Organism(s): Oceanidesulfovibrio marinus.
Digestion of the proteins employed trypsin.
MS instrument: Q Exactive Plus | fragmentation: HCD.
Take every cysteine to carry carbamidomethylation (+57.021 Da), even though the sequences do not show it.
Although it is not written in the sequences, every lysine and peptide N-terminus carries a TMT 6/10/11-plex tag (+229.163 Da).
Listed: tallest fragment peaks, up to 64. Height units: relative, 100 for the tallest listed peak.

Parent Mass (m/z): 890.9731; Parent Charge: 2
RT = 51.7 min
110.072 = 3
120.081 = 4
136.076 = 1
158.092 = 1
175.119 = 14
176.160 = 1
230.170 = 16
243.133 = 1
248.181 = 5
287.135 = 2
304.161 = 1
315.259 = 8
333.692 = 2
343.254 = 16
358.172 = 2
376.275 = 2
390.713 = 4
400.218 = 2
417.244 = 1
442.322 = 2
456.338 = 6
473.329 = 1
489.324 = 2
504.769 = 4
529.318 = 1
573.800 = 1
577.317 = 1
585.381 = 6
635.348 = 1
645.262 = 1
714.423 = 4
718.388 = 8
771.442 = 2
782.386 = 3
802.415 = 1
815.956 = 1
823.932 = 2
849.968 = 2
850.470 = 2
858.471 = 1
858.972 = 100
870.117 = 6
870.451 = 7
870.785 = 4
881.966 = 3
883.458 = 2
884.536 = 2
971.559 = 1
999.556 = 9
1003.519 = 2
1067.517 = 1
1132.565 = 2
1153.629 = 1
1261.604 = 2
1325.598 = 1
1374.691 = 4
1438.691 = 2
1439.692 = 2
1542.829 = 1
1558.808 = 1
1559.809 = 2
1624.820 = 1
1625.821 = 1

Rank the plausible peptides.
* ILEEGLDM(ox)AFLER: firm, 99%

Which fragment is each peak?
| m/z | ion |
|---|---|
| 120.08 | imm F |
| 158.09 | y1-NH3 |
| 175.12 | y1 |
| 230.17 | cleaved tag |
| 287.14 | y2-NH3 |
| 304.16 | y2 |
| 315.26 | a1 |
| 343.25 | b1 |
| 400.22 | y3-NH3 |
| 417.24 | y3 |
| 456.34 | b2 |
| 585.38 | b3 |
| 635.35 | y5 |
| 714.42 | b4 |
| 718.39 | y6-CH4SO |
| 771.44 | b5 |
| 782.39 | y6 |
| 858.97 | precursor-CH4SO^2 |
| 881.97 | precursor-H2O^2 |
| 884.54 | b6 |
| 971.56 | a7 |
| 999.56 | b7 |
| 1003.52 | y9-CH4SO |
| 1067.52 | y9 |
| 1132.57 | y10-CH4SO |
| 1153.63 | b9-CH4SO |
| 1261.60 | y11-CH4SO |
| 1325.60 | y11 |
| 1374.69 | y12-CH4SO |
| 1438.69 | y12 |
| 1439.69 | y12 iso1 |
| 1542.83 | b12-CH4SO |

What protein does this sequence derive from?
Hydrogenase expression/formation protein HypE (hypE, A0ABX6NI24), residues 96 to 108.

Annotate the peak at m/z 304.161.
What appears at m/z 304.161 is y2, namely the last 2 residues (ER), charge 1+.

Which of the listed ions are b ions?
b1, b2, b3, b4, b5, b6 and b7.